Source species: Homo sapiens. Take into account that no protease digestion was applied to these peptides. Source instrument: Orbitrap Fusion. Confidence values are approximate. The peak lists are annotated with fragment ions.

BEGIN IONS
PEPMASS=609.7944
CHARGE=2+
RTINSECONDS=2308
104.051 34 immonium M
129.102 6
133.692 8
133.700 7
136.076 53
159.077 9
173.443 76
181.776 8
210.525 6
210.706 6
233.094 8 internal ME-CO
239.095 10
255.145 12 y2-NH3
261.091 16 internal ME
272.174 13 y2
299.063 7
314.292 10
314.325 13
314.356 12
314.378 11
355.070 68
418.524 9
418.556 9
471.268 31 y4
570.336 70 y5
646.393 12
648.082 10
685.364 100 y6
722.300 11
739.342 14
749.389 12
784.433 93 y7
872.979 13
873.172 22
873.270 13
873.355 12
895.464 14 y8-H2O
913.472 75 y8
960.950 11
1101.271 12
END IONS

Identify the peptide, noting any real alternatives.
SSMEVDVQAPR (almost certain, 99%)

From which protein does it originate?
Protein AHNAK2 (AHNAK2, Q8IVF2), residues 797 to 807.

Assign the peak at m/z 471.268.
The ion at m/z 471.268 is y4, corresponding to the last 4 residues (QAPR), charge 1+.

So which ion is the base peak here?
The m/z 685.364 peak is y6, meaning the last 6 residues (DVQAPR), charge 1+.

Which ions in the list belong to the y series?
y2, y4, y5, y6, y7 and y8.